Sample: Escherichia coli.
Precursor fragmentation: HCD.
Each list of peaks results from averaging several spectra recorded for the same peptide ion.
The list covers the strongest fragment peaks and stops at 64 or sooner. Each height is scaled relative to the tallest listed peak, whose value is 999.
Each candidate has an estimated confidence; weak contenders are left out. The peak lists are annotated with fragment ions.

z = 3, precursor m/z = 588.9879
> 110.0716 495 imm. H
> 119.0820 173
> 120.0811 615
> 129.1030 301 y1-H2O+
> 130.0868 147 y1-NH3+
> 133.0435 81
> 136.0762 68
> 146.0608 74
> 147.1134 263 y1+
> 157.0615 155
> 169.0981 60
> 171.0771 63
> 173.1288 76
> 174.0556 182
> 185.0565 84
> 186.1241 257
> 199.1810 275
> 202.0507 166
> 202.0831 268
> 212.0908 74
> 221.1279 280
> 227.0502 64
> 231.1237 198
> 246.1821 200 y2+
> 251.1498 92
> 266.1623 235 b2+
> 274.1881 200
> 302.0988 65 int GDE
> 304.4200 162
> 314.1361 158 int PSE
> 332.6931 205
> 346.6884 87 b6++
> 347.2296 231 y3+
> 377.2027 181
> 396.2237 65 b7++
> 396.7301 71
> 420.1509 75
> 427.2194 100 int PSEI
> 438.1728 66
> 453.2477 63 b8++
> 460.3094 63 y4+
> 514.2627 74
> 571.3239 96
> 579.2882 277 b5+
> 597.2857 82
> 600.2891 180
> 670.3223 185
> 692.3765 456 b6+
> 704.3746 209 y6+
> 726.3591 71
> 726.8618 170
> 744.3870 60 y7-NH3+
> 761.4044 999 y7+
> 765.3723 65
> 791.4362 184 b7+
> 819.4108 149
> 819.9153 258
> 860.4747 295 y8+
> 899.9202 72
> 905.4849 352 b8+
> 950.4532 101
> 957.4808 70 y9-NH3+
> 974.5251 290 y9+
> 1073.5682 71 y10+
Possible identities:
1) KHPSEIVNVGDEITVK, 99%
Mods: none
Calculated monoisotopic mass: 1763.9418 Da
Matched intensity: 50%
Bond coverage: 11 of 15
Source protein: Small ribosomal subunit protein bS1 (rpsA, P0AG67)
Protein's organism: Escherichia coli